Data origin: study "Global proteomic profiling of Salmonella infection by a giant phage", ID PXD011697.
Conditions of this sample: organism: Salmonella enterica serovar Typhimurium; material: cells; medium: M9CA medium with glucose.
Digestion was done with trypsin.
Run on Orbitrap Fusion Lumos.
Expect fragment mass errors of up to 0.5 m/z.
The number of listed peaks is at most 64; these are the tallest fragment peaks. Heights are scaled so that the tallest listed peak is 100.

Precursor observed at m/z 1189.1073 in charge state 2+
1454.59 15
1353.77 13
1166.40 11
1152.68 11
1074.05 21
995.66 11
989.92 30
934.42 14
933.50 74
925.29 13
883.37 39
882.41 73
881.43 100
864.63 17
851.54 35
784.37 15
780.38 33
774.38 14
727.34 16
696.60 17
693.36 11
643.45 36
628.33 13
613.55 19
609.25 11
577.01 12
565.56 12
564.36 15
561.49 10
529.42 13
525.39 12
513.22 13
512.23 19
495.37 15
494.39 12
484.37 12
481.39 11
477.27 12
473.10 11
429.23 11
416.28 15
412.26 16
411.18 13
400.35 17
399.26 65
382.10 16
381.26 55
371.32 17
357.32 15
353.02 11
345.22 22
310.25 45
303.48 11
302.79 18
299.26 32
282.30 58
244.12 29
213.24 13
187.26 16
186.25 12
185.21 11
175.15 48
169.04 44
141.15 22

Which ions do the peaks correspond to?
175.15	y1+
416.28	y3+
529.42	y4+
643.45	y5+
780.38	y6+
851.54	y7+
1152.68	y10+
1353.77	y12+
1454.59	y13+
784.37	y14++
933.50	y17++
989.92	y18++
1074.05	y20++
399.26	b4+
512.23	b5+
609.25	b6+
696.60	b7+
213.24	b2-H2O+
310.25	b3-H2O+
381.26	b4-H2O+
494.39	b5-H2O+
371.32	a4+
484.37	a5+
382.10	b4-H2O+ isotope
400.35	b4+ isotope

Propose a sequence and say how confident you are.
ETPALPSNLTSNTAEAHNLLQR
P(correct): 99%
Alternative assignments: none close

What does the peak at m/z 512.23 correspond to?
mz=512.23; ion=b5+; description=the first 5 residues (ETPAL), charge 1+